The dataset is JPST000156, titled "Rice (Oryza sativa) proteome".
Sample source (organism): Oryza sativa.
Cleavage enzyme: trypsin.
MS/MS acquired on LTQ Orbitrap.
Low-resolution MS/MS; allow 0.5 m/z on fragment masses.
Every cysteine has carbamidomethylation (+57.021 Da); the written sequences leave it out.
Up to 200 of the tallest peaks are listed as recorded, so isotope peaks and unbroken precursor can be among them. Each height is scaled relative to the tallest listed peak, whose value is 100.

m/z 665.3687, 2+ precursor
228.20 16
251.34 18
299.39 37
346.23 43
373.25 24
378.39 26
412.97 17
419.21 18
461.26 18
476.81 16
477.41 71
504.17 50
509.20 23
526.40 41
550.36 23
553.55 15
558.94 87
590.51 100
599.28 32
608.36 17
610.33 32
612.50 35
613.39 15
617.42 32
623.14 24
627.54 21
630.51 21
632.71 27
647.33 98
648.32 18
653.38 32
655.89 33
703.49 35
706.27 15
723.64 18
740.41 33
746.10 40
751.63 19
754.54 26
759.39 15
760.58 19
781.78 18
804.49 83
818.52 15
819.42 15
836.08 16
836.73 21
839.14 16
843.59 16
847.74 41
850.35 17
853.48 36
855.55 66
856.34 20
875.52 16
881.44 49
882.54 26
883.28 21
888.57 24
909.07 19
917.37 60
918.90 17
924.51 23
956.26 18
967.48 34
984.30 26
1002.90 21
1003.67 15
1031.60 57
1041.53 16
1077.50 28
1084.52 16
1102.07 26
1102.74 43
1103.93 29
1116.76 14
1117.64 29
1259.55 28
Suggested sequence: NLANLTLIMGNR [99%]
PTMs: none
Formula: C56H100N18O17S
Calculated monoisotopic mass: 1328.7235 Da
Explained intensity: 32%
Backbone bonds with an ion: 9 of 11
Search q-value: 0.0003
Fragment annotation: 228.20 b2, 299.39 b3, 346.23 y3, 477.41 y4, 509.20 b5-NH3, 526.40 b5, 590.51 y5, 627.54 b6, 703.49 y6, 740.41 b7, 804.49 y7, 853.48 b8, 917.37 y8, 1031.60 y9, 1041.53 b10, 1102.74 y10, 1103.93 y10 13C